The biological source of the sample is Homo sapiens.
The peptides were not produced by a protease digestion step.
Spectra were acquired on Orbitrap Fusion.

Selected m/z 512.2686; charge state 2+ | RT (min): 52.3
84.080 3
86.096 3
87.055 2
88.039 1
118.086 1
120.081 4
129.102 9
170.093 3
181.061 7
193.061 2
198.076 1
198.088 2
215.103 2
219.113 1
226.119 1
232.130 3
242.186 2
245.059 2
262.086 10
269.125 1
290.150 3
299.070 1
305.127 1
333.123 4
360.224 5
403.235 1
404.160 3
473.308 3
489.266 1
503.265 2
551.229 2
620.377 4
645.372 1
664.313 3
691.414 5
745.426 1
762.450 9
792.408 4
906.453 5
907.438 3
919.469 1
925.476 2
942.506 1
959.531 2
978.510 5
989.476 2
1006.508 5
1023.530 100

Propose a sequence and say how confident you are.
NM(ox)AAFLKNV
How sure: very high, 99%

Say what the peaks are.
84.08 imm(K-NH3), 86.10 imm(L/I), 87.06 a1, 118.09 y1, 120.08 imm(F), 198.09 b2-CH4SO, 215.10 y2-NH3, 232.13 y2, 245.06 b2-NH3, 262.09 b2, 269.13 b3-CH4SO, 290.15 int. AAF, 305.13 a3, 333.12 b3, 360.22 y3, 403.24 int. AAFL, 404.16 b4, 473.31 y4, 503.27 prec-H2O^2, 551.23 b5, 620.38 y5, 664.31 b6, 691.41 y6, 745.43 y7-NH3, 762.45 y7, 792.41 b7, 906.45 b8, 1023.53 prec

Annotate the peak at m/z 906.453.
That's b8 at m/z 906.453, in other words the first 8 residues (NMAAFLKN), charge 1+.